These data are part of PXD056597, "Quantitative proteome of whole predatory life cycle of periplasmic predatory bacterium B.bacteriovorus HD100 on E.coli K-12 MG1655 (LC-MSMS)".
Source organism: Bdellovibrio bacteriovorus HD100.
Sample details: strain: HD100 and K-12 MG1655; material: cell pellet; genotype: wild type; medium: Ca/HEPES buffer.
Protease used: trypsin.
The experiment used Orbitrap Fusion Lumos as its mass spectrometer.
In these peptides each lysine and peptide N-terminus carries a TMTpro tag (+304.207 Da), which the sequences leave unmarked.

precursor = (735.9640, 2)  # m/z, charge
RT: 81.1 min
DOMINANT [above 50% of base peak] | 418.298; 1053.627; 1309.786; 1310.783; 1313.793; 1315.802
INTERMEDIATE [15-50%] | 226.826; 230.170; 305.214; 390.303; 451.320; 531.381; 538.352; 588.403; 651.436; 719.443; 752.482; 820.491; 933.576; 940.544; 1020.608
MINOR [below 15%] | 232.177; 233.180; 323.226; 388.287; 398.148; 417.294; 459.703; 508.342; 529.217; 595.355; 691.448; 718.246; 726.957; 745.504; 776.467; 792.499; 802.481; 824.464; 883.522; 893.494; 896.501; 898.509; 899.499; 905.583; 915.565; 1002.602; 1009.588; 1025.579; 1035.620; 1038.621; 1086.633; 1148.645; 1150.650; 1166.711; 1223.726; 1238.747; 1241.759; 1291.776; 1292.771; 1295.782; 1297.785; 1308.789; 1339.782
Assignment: ILGMTLSK
How sure: confident
Calculated mass: 1469.9137 Da | Mass error: -0.1 ppm | Backbone bonds with an ion: 7 of 7 | Protein match: histidine kinase (pilS, Q6MMW1) | Residues: 267-274 | Neutral mass: 1469.913 Da | Residues the ladder does not order: none
Ion assignments:
b1	418.30
y7	1053.63
y2	538.35
b2	531.38
y6	940.54
y1	451.32
a1	390.30
whole tag	305.21
y4	752.48
b5	820.49
b4	719.44
b3	588.40
y3	651.44
b6	933.58
b7	1020.61
y5	883.52
b6-H2O	915.57
a4	691.45
prec-H2O 2+	726.96
b5-H2O	802.48
b7-H2O	1002.60
a6	905.58
y7-H2O	1035.62
a5	792.50